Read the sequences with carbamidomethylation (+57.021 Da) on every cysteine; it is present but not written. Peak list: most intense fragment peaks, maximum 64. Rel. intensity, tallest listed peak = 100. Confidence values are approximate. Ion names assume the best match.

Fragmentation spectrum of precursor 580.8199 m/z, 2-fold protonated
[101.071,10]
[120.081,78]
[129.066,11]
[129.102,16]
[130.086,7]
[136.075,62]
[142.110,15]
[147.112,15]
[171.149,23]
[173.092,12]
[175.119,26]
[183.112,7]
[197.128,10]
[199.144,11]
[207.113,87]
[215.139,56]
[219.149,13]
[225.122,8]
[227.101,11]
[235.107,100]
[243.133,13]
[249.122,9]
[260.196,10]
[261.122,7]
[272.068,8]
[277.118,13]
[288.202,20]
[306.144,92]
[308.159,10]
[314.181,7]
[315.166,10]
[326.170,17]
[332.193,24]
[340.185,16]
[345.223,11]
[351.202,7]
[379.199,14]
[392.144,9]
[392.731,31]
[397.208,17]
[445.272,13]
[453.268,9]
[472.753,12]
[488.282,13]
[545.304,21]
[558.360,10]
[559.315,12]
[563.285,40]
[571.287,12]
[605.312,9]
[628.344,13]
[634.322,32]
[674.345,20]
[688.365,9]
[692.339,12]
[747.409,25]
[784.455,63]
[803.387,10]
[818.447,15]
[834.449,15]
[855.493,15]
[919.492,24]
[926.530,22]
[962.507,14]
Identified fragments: 147.11 y1 | 332.19 y3 | 445.27 y4 | 558.36 y5 | 784.46 y7 | 392.73 y7^2 | 855.49 y8 | 926.53 y9 | 545.30 y10^2 | 235.11 b2 | 306.14 b3 | 129.10 y1-H2O | 130.09 y1-NH3 | 314.18 y3-H2O | 315.17 y3-NH3 | 207.11 a2 | 215.14 int EL-CO | 225.12 int EL-H2O | 227.10 int PE | 243.13 int EL | 340.19 int PEL | 453.27 int PELI | 101.07 immonium Q | 136.08 immonium Y
What it could be:
1. AYAAPELIQGK 0.99
Chemical formula: C53H85N13O16
Monoisotopic mass: 1159.6237 Da
Precursor mass error: +1.3 ppm
Cleavages seen: 8 of 10
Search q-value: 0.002
Neutral mass: 1159.625 Da
Specificity: one end was not made by the enzyme

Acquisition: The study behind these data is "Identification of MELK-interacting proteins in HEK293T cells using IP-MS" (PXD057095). Species of origin: Homo sapiens. Sample conditions: strain: HEK293T; material: cell lysate; extract: anti-FLAG immunoprecipitate, 3×FLAG peptide eluate; time: 48 h after transfection. The proteins underwent trypsin digestion. Run on Q Exactive HF, fragmented with HCD.